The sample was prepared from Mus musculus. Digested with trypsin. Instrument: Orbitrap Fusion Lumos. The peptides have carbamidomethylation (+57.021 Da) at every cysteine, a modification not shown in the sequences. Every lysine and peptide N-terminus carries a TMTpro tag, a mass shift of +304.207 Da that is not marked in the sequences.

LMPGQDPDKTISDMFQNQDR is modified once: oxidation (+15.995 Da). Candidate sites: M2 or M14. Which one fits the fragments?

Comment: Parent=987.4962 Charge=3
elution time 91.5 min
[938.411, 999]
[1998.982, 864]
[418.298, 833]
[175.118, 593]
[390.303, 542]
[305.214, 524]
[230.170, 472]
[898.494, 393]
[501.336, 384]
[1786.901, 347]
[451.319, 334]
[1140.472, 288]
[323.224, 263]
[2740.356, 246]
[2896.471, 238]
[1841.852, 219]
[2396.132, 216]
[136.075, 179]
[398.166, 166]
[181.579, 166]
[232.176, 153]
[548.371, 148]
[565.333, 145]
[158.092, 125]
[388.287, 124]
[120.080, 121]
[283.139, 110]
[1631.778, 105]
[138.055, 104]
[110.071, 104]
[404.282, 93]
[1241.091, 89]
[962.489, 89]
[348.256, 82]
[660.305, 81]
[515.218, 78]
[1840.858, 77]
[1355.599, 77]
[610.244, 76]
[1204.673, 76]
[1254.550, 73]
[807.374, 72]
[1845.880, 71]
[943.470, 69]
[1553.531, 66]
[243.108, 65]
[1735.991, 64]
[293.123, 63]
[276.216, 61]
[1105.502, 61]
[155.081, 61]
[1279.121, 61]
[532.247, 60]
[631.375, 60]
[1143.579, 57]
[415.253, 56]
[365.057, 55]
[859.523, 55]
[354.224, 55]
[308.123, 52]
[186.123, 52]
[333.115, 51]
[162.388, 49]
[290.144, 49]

For y7 at 938.411, y12 at 1786.901 and y14 at 1998.982, M2 gives a match and placement on M14 gives none. So it is M2: LM(ox)PGQDPDKTISDMFQNQDR.

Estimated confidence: firm
Fragment annotation:
imm F	120.080
int PG	155.081
y1-NH3	158.092
y1	175.118
int QN	243.108
int PGQ	283.139
y2	290.144
whole tag	305.214
a1	390.303
int PGQD	398.166
b1	418.298
b2-CH4SO	501.336
y4-NH3	515.218
y4	532.247
b2	565.333
int PGQDPD	610.244
y5	660.305
y6	807.374
int PDKTI	859.523
b6-CH4SO	898.494
y7	938.411
b6	962.489
y9	1140.472
y12	1786.901
y14	1998.982
y18	2396.132